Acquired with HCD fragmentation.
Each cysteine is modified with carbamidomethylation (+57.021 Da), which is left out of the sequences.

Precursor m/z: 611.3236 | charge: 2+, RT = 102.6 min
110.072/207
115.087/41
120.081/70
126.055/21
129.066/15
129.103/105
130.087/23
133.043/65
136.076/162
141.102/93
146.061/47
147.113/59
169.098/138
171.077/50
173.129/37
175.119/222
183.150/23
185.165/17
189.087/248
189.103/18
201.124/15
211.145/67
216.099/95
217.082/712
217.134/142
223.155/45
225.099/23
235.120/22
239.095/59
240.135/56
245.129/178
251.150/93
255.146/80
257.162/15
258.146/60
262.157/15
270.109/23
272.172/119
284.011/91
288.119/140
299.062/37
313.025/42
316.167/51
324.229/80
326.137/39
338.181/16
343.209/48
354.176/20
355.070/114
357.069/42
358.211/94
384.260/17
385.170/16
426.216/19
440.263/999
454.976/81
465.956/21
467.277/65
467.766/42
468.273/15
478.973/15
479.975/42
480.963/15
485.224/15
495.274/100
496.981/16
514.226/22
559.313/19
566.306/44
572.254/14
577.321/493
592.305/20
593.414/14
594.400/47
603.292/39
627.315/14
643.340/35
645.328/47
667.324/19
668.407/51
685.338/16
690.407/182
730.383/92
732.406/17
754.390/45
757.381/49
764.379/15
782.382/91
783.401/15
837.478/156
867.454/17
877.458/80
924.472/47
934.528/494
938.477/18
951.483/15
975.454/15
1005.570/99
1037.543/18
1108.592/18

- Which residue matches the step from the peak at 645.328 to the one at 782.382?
  They sit 137.054 apart, and that matches histidine (H) (residue mass 137.059).

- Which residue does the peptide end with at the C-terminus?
  R = arginine.

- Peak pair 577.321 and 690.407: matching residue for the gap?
  The interval measures 113.086 and matches leucine or isoleucine (L/I), residue mass 113.084.

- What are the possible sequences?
  SEAPFLHPAPR
Match confidence: 99%

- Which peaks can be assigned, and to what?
  175.119 y1, 272.172 y2, 343.209 y3, 440.263 y4, 577.321 y5, 690.407 y6, 837.478 y7, 934.528 y8, 467.766 y8(2+), 1005.570 y9, 217.082 b2, 288.119 b3, 385.170 b4, 645.328 b6, 782.382 b7, 255.146 y2-17, 270.109 b3-18, 514.226 b5-18, 627.315 b6-18, 764.379 b7-18, 189.087 a2, 754.390 a7, 141.102 AP-28 internal, 169.098 AP internal, 217.134 PF-28 internal, 223.155 LH-28 internal, 235.120 HP internal, 245.129 PF internal, 251.150 LH internal, 316.167 APF internal, 358.211 PFL internal, 495.274 PFLH internal, 110.072 immonium H, 120.081 immonium F

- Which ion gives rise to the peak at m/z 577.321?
  Identity of m/z 577.321: y5 - the last 5 residues (HPAPR), charge 1+.